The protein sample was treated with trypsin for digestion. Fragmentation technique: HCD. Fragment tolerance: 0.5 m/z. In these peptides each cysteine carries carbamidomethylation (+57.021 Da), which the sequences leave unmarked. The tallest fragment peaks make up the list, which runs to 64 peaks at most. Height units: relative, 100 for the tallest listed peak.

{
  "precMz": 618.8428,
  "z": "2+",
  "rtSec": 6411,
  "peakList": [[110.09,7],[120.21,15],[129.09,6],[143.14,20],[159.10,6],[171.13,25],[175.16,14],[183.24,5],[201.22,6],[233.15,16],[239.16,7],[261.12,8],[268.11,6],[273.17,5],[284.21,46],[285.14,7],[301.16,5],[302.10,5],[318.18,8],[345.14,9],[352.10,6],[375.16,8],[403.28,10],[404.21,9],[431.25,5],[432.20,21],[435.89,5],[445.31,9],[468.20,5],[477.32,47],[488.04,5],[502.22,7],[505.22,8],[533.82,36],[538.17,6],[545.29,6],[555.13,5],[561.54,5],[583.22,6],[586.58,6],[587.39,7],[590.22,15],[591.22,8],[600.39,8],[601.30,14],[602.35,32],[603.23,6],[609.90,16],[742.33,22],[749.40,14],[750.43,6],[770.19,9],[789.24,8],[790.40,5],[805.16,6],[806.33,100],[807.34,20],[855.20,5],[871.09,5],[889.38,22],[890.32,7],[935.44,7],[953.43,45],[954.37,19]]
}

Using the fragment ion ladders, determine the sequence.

The precursor appears at m/z 618.8428 with charge 2+; its neutral mass is 1235.671 Da.

Reading the y ions from the C-terminus, with water plus a proton (19.018) as the start:
y1 175.16: +156.14 = R
y3 345.14: +169.98 = possibly A + V, or G + L/I
y4 432.20: +87.06 = S
y5 545.29: +113.09 = L/I
y6 602.35: +57.06 = G
y7 749.40: +147.05 = perhaps F, or M(+15.99)
y8 806.33: +56.93 = G
y9 953.43: +147.10 = F
Remainder from the last y ion to MH+: 283.25 = possibly P + W

Stepping through the b ions from the N-terminus, beginning from a proton (1.007):
b2 171.13: +170.12 = possibly A + V, or G + L/I
b3 284.21: +113.08 = L/I
b4 431.25: +147.04 = F

Putting the steps together: [170.12 Da]LFG[147.05 Da]GLS[169.98 Da]R. This is not a full sequence. Each L may be isoleucine.

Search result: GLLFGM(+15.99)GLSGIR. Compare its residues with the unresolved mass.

GL weighs 170.106, for the gap of 170.12.
M(+15.99) weighs 147.035, for the gap of 147.05.
GI weighs 170.106, for the gap of 169.98.
The peptide's calculated mass is 1235.670 Da.

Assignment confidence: 99%
Peaks accounted for:
mz,ion
120.21,F immonium
143.14,a2
171.13,b2
175.16,y1
284.21,b3
345.14,y3
375.16,y7++
403.28,a4
431.25,b4
432.20,y4
477.32,y9++
533.82,y10++
545.29,y5
590.22,y11++
602.35,y6
603.23,y6 13C
609.90,parent-H2O++
749.40,y7
750.43,y7 13C
806.33,y8
807.34,y8 13C
935.44,y9-H2O
953.43,y9
954.37,y9 13C